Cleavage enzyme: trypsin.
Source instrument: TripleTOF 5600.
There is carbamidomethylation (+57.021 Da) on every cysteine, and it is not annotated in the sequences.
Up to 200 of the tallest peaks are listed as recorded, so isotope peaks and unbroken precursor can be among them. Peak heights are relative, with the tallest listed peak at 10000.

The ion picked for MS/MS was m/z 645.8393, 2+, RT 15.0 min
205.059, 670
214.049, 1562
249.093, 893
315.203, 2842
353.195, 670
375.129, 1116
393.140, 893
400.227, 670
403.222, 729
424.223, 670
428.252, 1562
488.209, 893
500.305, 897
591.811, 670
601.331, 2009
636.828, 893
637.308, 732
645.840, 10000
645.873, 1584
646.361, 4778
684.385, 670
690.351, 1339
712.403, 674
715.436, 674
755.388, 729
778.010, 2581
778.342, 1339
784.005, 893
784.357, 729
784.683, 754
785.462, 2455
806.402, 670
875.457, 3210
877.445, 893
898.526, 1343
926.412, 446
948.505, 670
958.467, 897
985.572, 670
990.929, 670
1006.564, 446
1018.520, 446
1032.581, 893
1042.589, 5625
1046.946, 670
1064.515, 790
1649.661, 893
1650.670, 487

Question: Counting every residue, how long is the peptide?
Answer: 13 residues long.

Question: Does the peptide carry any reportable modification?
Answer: Yes. On the peptide: oxidation on M2.

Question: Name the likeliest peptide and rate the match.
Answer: TM(+15.99)GSLALTGQPAK (near certain)

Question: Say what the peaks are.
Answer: 249.093 [b2], 315.203 [y3], 375.129 [b4-18], 393.140 [b4], 488.209 [b5-18], 601.331 [y6], 636.828 [prec-18^2], 645.840 [prec^2], 690.351 [b7], 785.462 [y8], 898.526 [y9], 958.467 [b10-18], 985.572 [y10], 1042.589 [y11]

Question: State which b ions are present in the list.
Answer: b2, b4 and b7.

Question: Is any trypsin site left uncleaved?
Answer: Zero missed sites.

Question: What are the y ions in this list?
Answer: y3, y6, y8, y9, y10 and y11.

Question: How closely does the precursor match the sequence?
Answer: The computed m/z is 645.8397; the error is therefore -0.7 ppm.